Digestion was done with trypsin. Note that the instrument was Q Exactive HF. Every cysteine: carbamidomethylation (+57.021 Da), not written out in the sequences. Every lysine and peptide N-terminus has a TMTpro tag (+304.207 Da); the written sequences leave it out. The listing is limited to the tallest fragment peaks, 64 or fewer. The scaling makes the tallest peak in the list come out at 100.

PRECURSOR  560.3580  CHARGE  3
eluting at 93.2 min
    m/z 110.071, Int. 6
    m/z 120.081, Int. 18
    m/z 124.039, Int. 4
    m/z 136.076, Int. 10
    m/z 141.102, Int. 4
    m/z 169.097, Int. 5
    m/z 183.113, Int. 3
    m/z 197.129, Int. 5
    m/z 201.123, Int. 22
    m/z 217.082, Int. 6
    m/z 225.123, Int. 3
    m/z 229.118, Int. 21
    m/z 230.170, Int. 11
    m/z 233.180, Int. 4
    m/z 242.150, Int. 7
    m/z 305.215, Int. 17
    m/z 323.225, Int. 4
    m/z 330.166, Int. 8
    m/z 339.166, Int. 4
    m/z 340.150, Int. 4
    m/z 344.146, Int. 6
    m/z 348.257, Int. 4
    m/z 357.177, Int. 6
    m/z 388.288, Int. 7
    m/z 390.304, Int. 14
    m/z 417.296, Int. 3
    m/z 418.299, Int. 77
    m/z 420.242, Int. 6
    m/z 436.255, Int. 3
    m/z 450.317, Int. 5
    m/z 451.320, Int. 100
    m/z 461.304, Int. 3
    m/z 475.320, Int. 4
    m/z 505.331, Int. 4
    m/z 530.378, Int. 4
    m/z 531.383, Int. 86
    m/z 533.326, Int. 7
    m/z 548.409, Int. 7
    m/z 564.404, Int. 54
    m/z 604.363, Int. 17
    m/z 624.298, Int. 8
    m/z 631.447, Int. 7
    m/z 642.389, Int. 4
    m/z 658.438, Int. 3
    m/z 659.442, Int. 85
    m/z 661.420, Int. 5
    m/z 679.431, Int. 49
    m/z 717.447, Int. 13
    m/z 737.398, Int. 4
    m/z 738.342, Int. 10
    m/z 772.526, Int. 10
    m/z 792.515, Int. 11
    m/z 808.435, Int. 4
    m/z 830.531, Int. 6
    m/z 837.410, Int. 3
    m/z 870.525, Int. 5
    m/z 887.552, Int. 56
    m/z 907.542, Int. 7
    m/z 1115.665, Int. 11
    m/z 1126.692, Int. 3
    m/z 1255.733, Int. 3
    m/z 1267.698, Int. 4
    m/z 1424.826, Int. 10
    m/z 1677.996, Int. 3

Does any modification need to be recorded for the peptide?
Negative.

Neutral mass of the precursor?
Subtract 1.00728 from the m/z and multiply the result by 3: 1678.052 Da.

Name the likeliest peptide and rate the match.
IIQLDLDLK (0.99)

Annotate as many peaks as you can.
201.12 internal-LD-CO, 229.12 internal-LD, 242.15 internal-IQ, 305.22 tag ion, 344.15 internal-DLD, 357.18 internal-QLD, 390.30 a1, 418.30 b1, 451.32 y1, 531.38 b2, 564.40 y2, 631.45 a3, 659.44 b3, 661.42 y3-H2O, 679.43 y3, 772.53 b4, 792.52 y4, 870.53 b5-NH3, 887.55 b5, 907.54 y5, 1115.67 b7

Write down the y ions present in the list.
y1, y2, y3, y4 and y5.

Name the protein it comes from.
Xyloside xylosyltransferase 1 (Xxylt1, D4ADL7), residues 270 to 278.